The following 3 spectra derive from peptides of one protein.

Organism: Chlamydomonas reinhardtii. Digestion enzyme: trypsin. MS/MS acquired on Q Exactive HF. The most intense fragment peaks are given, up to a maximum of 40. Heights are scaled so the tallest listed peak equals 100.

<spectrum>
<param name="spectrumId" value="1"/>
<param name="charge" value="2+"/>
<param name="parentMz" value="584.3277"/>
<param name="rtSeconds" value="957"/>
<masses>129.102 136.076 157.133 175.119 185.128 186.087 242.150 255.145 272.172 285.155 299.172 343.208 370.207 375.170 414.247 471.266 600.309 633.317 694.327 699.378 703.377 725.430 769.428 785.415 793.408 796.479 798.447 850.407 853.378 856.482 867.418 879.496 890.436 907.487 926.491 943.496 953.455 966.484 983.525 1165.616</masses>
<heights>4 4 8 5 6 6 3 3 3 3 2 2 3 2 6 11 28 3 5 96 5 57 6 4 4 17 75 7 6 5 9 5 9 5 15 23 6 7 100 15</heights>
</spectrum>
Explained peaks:
175.119  y1
272.172  y2
343.208  y3
471.266  y4
600.309  y5
699.378  y6
798.447  y7
983.525  y9
185.128  b2
242.150  b3
370.207  b4
255.145  y2-NH3
157.133  a2
186.087  internal-GQ
285.155  internal-GQV
299.172  internal-LGQ
Proposed sequence: ALGQVVEQAPR [firm, 99%]

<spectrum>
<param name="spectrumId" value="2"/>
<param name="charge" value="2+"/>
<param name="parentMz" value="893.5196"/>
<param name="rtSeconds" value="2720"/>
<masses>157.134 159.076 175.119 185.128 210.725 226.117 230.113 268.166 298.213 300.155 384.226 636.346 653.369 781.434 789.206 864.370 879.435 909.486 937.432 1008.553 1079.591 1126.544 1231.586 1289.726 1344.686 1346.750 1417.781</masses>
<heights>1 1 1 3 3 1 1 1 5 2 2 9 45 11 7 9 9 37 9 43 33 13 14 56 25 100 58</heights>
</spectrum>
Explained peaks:
175.119  y1
653.369  y7
781.434  y8
909.486  y9
1008.553  y10
1079.591  y11
1289.726  y13
1346.750  y14
1417.781  y15
185.128  b2
298.213  b3
636.346  y7-NH3
157.134  a2
226.117  internal-QP
268.166  internal-GPL
Proposed sequence: AILAAGPLAVQQPPAAAAR [firm, 99%]

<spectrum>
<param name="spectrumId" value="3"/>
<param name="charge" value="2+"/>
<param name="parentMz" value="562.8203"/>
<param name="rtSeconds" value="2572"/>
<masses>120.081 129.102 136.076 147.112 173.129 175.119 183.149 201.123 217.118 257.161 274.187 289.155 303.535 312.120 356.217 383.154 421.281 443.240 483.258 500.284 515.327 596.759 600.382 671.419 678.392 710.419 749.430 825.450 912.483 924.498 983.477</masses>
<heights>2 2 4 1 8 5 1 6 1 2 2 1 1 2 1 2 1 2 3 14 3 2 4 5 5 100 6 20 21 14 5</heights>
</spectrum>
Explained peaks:
175.119  y1
274.187  y2
500.284  y4
710.419  y6
825.450  y7
201.123  b2
257.161  y2-NH3
483.258  y4-NH3
173.129  a2
Proposed sequence: SLVDPLPEVR [firm, 99%]

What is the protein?
TOG domain-containing protein (CHLRE_01g015600v5, A0A2K3E5R0).